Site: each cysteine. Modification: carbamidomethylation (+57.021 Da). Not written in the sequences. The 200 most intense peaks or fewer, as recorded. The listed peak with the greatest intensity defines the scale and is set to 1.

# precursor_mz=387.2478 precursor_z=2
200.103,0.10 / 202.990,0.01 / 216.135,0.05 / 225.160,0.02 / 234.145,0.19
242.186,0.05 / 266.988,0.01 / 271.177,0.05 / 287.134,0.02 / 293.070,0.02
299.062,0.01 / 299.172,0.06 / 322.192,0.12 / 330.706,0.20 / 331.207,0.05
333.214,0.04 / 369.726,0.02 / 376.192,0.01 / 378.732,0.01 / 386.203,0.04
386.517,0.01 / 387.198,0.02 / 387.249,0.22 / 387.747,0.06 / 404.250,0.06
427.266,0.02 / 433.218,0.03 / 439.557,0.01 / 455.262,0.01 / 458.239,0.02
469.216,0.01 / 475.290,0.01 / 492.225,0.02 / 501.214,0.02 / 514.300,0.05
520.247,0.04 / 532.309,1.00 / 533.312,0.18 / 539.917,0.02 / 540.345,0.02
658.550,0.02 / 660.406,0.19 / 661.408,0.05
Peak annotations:
  234.145 y2
  333.214 y3
  404.250 y4
  475.290 y5
  532.309 y6
  660.406 y7
  330.706 y7²⁺
  242.186 b2
  540.345 b6
  216.135 y2-H2O
  514.300 y6-H2O
  322.192 y7-NH3²⁺
  225.160 b2-NH3
  378.732 precursor-NH3²⁺
  387.249 precursor²⁺
  200.103 int. GAA
  299.172 int. GAAV
  331.207 y7²⁺ 13C
  387.747 precursor²⁺ 13C
  533.312 y6 13C
  661.408 y7 13C
Assignment: LKGAAVSK 99%
Elemental formula: C34H64N10O10
Calculated monoisotopic mass: 772.4807 Da
Precursor mass error: +0.5 ppm
Backbone bonds with an ion: 6 of 7

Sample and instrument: The sample is from Homo sapiens. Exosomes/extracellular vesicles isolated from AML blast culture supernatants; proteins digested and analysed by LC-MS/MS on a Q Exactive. Experimental condition: material: exosomes (extracellular vesicles) from AML blasts; clinical group: acute myeloid leukemia; method: LC-MS/MS, Q Exactive. The protease here was trypsin. The method of fragmentation was HCD.